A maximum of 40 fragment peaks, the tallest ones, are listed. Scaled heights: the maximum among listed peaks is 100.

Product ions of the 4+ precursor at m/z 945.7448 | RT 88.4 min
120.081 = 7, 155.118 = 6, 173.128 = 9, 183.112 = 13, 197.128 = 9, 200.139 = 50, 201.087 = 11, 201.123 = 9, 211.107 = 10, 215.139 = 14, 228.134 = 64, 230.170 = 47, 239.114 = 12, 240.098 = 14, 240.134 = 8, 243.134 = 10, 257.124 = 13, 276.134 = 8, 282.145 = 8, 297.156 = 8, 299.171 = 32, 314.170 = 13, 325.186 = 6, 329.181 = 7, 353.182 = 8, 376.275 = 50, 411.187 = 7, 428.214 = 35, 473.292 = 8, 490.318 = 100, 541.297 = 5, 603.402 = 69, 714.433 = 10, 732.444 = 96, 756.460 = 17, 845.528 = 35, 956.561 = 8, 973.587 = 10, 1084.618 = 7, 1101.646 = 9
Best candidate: (+229.16)-AEITFQYDQVADRLEEQGGVTVQQIEINK(+229.16)
Match confidence: 90%
Alternatives: none in contention
PTMs: a TMT 6/10/11-plex tag on the N-terminus and a TMT 6/10/11-plex tag on K29
Theoretical neutral mass: 3778.9783 Da
Matched intensity: 81%
From protein: Paramyosin (A0A286QYA2)
Measured neutral mass: 3778.950 Da
Termini: one end was not made by the enzyme
Marked peaks: 120.081: imm(F), 173.128: internal VT-CO, 183.112: internal VT-H2O, 197.128: internal IT-H2O, 200.139: internal QV-CO, 201.123: internal VT, 215.139: internal IT, 228.134: internal QV, 230.170: intact tag, 243.134: internal EI, 257.124: internal QQ, 276.134: internal FQ, 299.171: internal QVA, 329.181: internal TVQ, 376.275: y1, 473.292: y2-NH3, 490.318: y2, 603.402: y3, 714.433: y4-H2O, 732.444: y4, 845.528: y5, 956.561: y6-NH3, 973.587: y6, 1084.618: y7-NH3, 1101.646: y7

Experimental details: The sample comes from Haliotis discus hannai. Sample details: run type: fraction series; material: cerebral ganglion; time of day: 00:00 (group D) and 12:00 (group L) mixed in TMT set. The proteins had been digested by trypsin. Peptides were fragmented with HCD and the spectra were recorded on LTQ FT.